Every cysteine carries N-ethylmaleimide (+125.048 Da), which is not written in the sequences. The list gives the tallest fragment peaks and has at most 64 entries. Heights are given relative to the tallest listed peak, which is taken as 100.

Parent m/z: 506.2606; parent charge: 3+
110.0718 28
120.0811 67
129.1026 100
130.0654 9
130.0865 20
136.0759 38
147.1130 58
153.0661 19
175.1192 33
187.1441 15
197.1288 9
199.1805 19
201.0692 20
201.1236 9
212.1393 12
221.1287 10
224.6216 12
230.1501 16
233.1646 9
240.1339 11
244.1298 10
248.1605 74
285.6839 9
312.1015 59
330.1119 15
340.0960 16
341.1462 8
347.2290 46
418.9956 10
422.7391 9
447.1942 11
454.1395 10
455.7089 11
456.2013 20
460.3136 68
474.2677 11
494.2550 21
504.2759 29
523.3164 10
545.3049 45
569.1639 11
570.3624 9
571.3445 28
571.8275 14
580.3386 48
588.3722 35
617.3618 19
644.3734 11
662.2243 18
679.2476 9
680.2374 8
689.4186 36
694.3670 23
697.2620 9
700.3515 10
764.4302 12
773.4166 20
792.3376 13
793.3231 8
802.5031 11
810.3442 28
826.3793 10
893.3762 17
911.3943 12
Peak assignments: {"129.1026": "y1-H2O+", "130.0865": "y1-NH3+", "147.1130": "y1+", "201.1236": "int. VT", "230.1501": "y2-H2O+", "244.1298": "int. DK", "248.1605": "y2+", "285.6839": "y5-H2O++", "330.1119": "a2+", "340.0960": "b2-H2O+", "347.2290": "y3+", "454.1395": "b3-H2O+", "456.2013": "b7-H2O++", "460.3136": "y4+", "523.3164": "y9++", "569.1639": "b4-H2O+", "570.3624": "y5-H2O+", "571.3445": "y5-NH3+", "571.8275": "y10-NH3++", "580.3386": "y10++", "588.3722": "y5+", "689.4186": "y6+", "694.3670": "y11++", "697.2620": "b5-H2O+", "802.5031": "y7+", "810.3442": "b6-H2O+", "911.3943": "b7-H2O+"}
Top candidate: ECNDKLTQLVTK
Conf.: 99%
Precursor mass error: -0.2 ppm
Explained intensity: 52%
Bonds covered: 10 of 11
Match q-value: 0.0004
Protein match: Aluminum tubes, isoform G (alt, Q960Y8)
Taxon: Drosophila melanogaster
Precursor neutral mass: 1515.760 Da

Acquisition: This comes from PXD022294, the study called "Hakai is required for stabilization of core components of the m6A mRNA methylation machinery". The biological material was derived from Drosophila melanogaster. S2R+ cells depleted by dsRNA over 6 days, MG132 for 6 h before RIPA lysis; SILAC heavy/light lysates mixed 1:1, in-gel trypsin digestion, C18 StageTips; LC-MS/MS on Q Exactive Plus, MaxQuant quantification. Sample details: strain: S2R+; material: cells; genotype: control knockdown (lacZ dsRNA). The digesting enzyme was trypsin. Which instrument and fragmentation? Q Exactive Plus and HCD.